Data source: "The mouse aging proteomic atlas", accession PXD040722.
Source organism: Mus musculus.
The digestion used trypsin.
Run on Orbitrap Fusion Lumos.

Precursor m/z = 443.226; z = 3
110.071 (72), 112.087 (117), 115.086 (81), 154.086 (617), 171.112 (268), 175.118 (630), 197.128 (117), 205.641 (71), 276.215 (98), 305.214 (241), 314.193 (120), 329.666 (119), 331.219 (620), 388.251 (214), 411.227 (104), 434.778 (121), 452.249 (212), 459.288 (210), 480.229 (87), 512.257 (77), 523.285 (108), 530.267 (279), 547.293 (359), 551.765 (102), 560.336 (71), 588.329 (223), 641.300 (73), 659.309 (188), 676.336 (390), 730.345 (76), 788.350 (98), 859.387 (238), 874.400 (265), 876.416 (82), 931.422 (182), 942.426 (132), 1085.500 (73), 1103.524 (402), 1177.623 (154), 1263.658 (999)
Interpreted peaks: [(175.12, "y1 +R"), (331.22, "y2 +R"), (547.29, "y4 +SE"), (676.34, "y5 +E"), (876.42, "y7 +AE"), (452.25, "b1 +[TMTpro]-M[Oxidation]"), (523.29, "b2 +A"), (314.19, "y2-NH3"), (530.27, "y4-NH3"), (659.31, "y5-NH3"), (329.67, "y5-H2O++"), (788.35, "y6-NH3"), (859.39, "y7-NH3"), (459.29, "b2-CH4SO"), (588.33, "b3-CH4SO"), (112.09, "immonium R-NH3"), (305.21, "whole tag")]
Top hit: [TMTpro]-M[Oxidation]AEESERR (0.99)
Mods: a TMTpro tag on the N-terminus and oxidation on M1
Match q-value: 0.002
Species: Mus musculus
Precursor neutral mass: 1326.656 Da